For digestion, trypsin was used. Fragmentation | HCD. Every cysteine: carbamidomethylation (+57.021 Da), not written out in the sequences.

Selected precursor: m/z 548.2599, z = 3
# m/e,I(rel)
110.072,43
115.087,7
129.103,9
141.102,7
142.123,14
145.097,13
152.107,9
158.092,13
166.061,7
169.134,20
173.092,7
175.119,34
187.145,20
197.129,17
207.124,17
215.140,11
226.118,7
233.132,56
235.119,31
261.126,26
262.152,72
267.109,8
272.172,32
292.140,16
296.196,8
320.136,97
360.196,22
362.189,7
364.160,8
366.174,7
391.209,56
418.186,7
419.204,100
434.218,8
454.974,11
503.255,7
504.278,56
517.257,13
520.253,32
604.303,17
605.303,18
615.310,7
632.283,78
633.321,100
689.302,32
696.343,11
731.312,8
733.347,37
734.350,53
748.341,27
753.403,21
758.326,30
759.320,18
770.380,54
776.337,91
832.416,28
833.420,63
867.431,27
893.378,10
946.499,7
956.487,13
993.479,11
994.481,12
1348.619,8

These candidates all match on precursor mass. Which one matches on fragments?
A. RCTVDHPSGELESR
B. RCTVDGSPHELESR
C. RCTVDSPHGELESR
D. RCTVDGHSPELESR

B
Match counts for b and y ions: 7 for A, 12 for B, 7 for C and 8 for D.

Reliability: 99%
Annotated peaks: 110.072 = Imm-H, 158.092 = y1-NH3, 175.119 = y1, 207.124 = PH-CO internal, 235.119 = PH internal, 262.152 = y2, 267.109 = HE internal, 364.160 = PHE internal, 418.186 = b3, 434.218 = y7^2, 504.278 = y4, 517.257 = b4, 615.310 = y5-H2O, 632.283 = b5, 633.321 = y5, 689.302 = b6, 748.341 = a7, 758.326 = b7-H2O, 770.380 = y6, 776.337 = b7, 867.431 = y7, 993.479 = y9-H2O, 994.481 = y9-H2O+i